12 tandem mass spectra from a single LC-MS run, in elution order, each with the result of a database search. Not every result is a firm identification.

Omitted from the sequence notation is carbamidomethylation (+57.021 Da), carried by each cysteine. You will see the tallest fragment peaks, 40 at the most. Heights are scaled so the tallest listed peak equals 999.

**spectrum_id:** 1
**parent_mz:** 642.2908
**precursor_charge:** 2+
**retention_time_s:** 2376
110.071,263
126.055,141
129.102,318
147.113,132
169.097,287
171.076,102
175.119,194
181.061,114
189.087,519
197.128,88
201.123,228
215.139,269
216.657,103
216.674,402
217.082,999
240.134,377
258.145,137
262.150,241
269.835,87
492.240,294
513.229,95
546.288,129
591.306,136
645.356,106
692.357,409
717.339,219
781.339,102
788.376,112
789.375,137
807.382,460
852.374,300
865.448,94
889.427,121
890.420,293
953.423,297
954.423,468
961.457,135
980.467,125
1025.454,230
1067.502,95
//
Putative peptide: SELTATEQEM[Oxidation]K selected as M+1
ID confidence: probable
Peak annotations: 129.102: y1-H2O, 147.113: y1, 189.087: a2, 217.082: b2, 717.339: y6-CH4SO, 781.339: y6, 788.376: y7-CH4SO, 789.375: y7-CH4SO isotope, 852.374: y7, 889.427: y8-CH4SO, 953.423: y8, 954.423: y8 isotope

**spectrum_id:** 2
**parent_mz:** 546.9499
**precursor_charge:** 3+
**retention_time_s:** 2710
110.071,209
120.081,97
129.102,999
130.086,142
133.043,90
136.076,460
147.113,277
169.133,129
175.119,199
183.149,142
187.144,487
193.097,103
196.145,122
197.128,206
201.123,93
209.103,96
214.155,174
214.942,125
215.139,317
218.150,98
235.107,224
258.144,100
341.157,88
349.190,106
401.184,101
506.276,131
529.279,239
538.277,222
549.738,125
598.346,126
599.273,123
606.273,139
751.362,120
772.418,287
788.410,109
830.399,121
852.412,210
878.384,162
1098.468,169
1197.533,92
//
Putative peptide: KVTIVGYGSQGHAHAN
ID confidence: probable
Peak annotations: 110.071: immonium H, 136.076: immonium Y, 341.157: y3, 549.738: y11 2+, 599.273: y12 2+, 606.273: y6, 878.384: y9, 1098.468: y11, 1197.533: y12

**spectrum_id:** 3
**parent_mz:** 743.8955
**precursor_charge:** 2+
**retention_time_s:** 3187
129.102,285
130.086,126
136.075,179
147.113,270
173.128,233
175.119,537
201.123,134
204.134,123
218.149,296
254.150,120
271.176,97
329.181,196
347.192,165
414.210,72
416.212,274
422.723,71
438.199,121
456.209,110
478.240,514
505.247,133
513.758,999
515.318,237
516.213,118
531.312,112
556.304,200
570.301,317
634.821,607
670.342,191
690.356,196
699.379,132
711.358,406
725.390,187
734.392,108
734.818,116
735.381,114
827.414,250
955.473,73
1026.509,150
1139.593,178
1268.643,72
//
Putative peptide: RFSEGLHQALEAK selected as M+1
ID confidence: possible
Alternative assignments: RFSEGLHQAIEAK selected as M+1, possible
Peak annotations (top candidate): 129.102: y1-H2O, 130.086: y1-NH3, 147.113: y1, 201.123: y2-NH3, 218.149: y2, 329.181: y3-H2O, 347.192: y3, 414.210: b7 2+, 478.240: b8 2+, 505.247: b9-NH3 2+, 513.758: b9 2+, 531.312: y5, 570.301: b10 2+, 634.821: b11 2+, 670.342: b12 2+, 690.356: b6, 734.392: precursor-H2O 2+, 827.414: b7, 955.473: b8, 1026.509: b9, 1139.593: b10, 1268.643: b11

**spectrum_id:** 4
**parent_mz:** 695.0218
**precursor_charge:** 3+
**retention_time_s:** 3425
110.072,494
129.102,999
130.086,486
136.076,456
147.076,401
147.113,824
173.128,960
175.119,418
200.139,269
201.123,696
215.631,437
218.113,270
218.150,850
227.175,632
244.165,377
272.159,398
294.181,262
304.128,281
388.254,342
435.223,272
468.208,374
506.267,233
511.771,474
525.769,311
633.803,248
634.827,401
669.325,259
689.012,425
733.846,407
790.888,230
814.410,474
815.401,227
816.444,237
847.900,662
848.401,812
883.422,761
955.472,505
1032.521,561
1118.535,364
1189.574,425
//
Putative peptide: DAIKDRDVHSEAELDAVAK selected as M+1
ID confidence: confident
Peak annotations: 110.072: immonium H, 129.102: y1-H2O, 130.086: y1-NH3, 147.113: y1, 200.139: y2-H2O, 201.123: y2-NH3, 218.150: y2, 272.159: a3, 388.254: y4, 525.769: b9 2+, 633.803: b11 2+, 634.827: y12 2+, 669.325: b12 2+, 689.012: precursor-NH3 3+, 733.846: b13 2+, 814.410: b7, 816.444: y8, 847.900: b15 2+, 848.401: b15 2+ isotope, 883.422: b16 2+, 1032.521: y10

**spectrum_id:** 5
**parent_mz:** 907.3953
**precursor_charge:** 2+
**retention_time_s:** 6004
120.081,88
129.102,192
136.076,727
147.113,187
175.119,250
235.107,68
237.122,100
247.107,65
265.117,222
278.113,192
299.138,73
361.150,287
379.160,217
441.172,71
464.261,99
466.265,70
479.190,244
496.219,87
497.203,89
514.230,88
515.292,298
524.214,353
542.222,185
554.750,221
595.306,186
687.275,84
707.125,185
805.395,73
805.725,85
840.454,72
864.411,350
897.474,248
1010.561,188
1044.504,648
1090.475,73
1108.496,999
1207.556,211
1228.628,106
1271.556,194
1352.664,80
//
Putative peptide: GGYTYYPM[Oxidation]GPDEFTAK selected as M+1
ID confidence: confident
Peak annotations: 120.081: immonium F, 129.102: y1-H2O, 136.076: immonium Y, 147.113: y1, 237.122: internal YT-CO, 247.107: internal YT-H2O, 265.117: internal YT, 278.113: b3, 361.150: b4-H2O, 379.160: b4, 466.265: y4, 514.230: a5, 524.214: b5-H2O, 542.222: b5, 554.750: y10 2+, 595.306: y5, 687.275: b6-H2O, 864.411: y8, 1044.504: y10-CH4SO, 1090.475: y10-H2O, 1108.496: y10, 1207.556: y11-CH4SO, 1271.556: y11

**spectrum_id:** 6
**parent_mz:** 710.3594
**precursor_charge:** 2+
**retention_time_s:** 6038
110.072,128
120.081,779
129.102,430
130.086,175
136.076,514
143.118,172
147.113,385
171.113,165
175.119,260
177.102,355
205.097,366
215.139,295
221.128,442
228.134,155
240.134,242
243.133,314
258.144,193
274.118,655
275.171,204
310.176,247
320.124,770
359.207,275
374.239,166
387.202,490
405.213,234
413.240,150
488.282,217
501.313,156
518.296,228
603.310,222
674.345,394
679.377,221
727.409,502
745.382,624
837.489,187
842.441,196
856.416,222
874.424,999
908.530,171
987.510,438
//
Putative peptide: FGN[Deamidated]LIEAADNVQK
ID confidence: confident
Peak annotations: 120.081: immonium F, 129.102: y1-H2O, 130.086: y1-NH3, 147.113: y1, 177.102: a2, 205.097: b2, 215.139: internal IE-CO, 228.134: internal VQ, 243.133: internal IE, 258.144: y2-NH3, 275.171: y2, 320.124: b3, 374.239: y3, 488.282: y4, 603.310: y5, 674.345: y6, 745.382: y7, 856.416: y8-H2O, 874.424: y8, 987.510: y9

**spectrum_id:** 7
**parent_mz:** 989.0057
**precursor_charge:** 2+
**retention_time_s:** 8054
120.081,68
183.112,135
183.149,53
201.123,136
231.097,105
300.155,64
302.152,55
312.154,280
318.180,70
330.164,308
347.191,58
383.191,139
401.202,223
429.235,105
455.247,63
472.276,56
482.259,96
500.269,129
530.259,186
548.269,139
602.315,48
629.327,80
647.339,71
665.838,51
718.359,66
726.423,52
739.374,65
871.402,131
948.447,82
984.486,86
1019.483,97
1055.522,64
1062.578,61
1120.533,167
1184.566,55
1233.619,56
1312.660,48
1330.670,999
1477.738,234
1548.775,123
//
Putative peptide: unidentified

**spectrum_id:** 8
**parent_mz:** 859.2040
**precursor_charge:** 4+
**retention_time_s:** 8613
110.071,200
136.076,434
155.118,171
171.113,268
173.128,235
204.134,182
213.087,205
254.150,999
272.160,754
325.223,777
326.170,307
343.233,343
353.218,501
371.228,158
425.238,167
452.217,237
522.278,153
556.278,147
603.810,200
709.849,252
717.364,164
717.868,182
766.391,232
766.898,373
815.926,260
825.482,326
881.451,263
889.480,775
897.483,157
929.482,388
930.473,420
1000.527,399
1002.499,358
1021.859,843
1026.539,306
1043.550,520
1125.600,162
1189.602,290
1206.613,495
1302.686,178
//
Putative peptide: no reliable match

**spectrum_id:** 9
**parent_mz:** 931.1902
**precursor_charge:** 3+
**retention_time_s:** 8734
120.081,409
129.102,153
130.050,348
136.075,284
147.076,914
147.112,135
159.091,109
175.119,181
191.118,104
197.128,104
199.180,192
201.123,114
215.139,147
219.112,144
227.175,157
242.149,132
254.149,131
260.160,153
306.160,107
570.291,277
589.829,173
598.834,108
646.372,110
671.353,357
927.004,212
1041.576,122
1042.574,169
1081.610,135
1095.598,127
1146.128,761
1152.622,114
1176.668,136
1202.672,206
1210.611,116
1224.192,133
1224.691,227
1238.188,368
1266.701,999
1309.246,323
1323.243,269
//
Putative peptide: IILRPASEGTGTIAGGAMRPVLELAGIQ
ID confidence: probable
Peak annotations: 130.050: y1-NH3, 147.076: y1, 197.128: internal PV, 199.180: a2, 215.139: internal TI, 227.175: b2, 242.149: y2-H2O, 260.160: y2, 589.829: b12-H2O 2+, 598.834: b12 2+, 646.372: b13-H2O 2+, 927.004: b19 2+, 1081.610: b22 2+, 1146.128: b23 2+, 1202.672: b24 2+, 1238.188: b25 2+, 1266.701: b26 2+, 1323.243: b27 2+

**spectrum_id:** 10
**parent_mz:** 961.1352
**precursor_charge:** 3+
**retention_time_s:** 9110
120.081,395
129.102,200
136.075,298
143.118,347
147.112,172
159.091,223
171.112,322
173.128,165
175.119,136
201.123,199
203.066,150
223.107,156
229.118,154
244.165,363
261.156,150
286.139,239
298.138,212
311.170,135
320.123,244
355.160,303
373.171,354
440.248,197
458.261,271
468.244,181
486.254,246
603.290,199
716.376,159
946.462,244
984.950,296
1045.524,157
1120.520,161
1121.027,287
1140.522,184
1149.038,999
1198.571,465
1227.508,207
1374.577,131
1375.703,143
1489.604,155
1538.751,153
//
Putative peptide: unassigned

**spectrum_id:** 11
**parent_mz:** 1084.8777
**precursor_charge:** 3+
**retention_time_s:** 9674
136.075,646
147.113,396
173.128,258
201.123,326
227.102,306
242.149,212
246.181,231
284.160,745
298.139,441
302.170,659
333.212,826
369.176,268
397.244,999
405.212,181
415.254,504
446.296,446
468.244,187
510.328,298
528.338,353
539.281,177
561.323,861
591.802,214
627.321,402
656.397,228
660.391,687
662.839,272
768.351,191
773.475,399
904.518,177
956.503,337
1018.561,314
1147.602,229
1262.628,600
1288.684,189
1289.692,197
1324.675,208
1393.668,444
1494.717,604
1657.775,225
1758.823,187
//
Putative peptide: SLTILQDANPEAAVATFTMDENTVIDLMVK selected as M+2
ID confidence: possible
Alternative assignments: SLTILQDANPEAAVATFTMDEN[Deamidated]TVIDLMVK selected as M+1, unlikely
Peak annotations (top candidate): 147.113: y1, 173.128: a2, 201.123: b2, 242.149: internal AAV, 246.181: y2, 284.160: b3-H2O, 298.139: internal PEA, 302.170: b3, 369.176: internal PEAA, 397.244: b4-H2O, 415.254: b4, 468.244: internal PEAAV, 510.328: b5-H2O, 528.338: b5, 539.281: internal PEAAVA, 656.397: b6, 956.503: b9, 1324.675: b13

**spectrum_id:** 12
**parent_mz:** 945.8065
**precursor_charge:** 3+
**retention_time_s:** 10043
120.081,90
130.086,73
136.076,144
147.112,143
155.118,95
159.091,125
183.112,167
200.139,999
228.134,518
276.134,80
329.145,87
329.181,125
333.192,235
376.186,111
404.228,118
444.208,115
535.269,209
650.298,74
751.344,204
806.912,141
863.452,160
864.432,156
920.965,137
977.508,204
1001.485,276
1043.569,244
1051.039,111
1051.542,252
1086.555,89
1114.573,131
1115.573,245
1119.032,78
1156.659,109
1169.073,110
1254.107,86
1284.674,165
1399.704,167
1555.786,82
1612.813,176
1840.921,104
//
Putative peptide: no peptide assigned

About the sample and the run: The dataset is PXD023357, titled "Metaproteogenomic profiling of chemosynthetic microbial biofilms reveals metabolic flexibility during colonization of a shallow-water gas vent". The sample: organism: microbial mat metagenome (Epsilon- and Gammaproteobacteria); material: filamentous microbial biofilm; setting: shallow-water marine gas vent, about 3 m depth; extract: total protein, Laemmli buffer and urea, in-gel trypsin digest; method: label-free nanoLC-MS/MS, C18, Q Exactive HF, data-dependent acquisition. The protease used was trypsin.